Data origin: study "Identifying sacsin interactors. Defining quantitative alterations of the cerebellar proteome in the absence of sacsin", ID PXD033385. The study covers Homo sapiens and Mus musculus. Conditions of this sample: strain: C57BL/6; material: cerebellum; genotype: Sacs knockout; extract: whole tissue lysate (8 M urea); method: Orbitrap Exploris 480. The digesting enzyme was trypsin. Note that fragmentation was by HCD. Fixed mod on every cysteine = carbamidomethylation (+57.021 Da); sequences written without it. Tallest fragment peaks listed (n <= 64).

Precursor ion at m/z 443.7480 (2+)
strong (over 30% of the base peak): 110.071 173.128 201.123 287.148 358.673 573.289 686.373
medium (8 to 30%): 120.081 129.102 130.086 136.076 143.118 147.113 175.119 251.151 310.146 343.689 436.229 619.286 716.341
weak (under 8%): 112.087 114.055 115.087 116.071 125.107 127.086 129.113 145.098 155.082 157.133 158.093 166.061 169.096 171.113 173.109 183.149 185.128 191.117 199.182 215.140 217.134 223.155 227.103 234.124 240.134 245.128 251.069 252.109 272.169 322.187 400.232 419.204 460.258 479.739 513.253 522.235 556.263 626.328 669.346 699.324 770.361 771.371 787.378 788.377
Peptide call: SIIHNFR
P(correct): 99%
Mods: none
Elemental formula: C40H63N13O10
Matched intensity: 67%
Bonds covered: 6 of 6
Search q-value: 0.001
Neutral mass: 885.481 Da
Residues whose order the peaks leave open: none
Labelled peaks:
110.071: imm(H)
112.087: imm(R-NH3)
120.081: imm(F)
129.113: imm(R)
158.093: y1-NH3
173.128: a2
175.119: y1
201.123: b2
217.134: b4-H2O++
223.155: internal IH-CO
251.151: internal IH
252.109: internal HN
287.148: y4++
322.187: y2
343.689: y5++
400.232: y6++
419.204: y3-NH3
436.229: y3
556.263: y4-NH3
573.289: y4
669.346: y5-NH3
686.373: y5